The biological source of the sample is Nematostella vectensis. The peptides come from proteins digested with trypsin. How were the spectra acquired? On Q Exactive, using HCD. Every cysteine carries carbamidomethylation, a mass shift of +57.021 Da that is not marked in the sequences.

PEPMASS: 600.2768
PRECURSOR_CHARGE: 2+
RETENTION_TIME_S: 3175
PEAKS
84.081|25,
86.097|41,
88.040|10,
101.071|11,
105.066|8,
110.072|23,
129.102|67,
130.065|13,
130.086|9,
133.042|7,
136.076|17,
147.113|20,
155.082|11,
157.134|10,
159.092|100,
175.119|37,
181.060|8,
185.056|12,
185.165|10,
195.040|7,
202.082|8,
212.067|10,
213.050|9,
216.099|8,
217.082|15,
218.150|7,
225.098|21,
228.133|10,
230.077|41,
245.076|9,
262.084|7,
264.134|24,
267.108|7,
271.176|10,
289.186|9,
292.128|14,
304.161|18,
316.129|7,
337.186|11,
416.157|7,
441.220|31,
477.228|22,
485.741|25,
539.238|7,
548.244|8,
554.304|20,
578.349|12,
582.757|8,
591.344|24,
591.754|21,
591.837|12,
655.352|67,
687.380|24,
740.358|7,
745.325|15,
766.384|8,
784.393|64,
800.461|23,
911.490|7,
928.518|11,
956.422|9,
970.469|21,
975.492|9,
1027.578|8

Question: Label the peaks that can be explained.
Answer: 175.119 [y1 +R]; 304.161 [y2 +E]; 441.220 [y3 +H]; 554.304 [y4 +L]; 655.352 [y5 +T]; 784.393 [y6 +E]; 970.469 [y7 +W]; 485.741 [y7²⁺]; 230.077 [b2 +DN]; 416.157 [b3 +W]; 766.384 [y6-H2O]; 477.228 [y7-NH3²⁺]; 212.067 [b2-H2O]; 213.050 [b2-NH3]; 88.040 [a1]; 202.082 [a2]; 267.108 [internal HE]; 316.129 [internal WE]; 86.097 [Imm-L/I]; 110.072 [Imm-H]; 159.092 [Imm-W]

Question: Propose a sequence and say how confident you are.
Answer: DNWETLHER
ID confidence: 0.99
Lower-ranked matches: none in contention

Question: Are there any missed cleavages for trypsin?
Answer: Zero.

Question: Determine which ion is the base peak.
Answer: For m/z 159.092, the assignment is Imm-W: the immonium ion of tryptophan.

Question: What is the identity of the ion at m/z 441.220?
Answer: The peak at m/z 441.220 comes from y3, that is, the last 3 residues (HER), charge 1+.

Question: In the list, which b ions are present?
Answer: b2 and b3.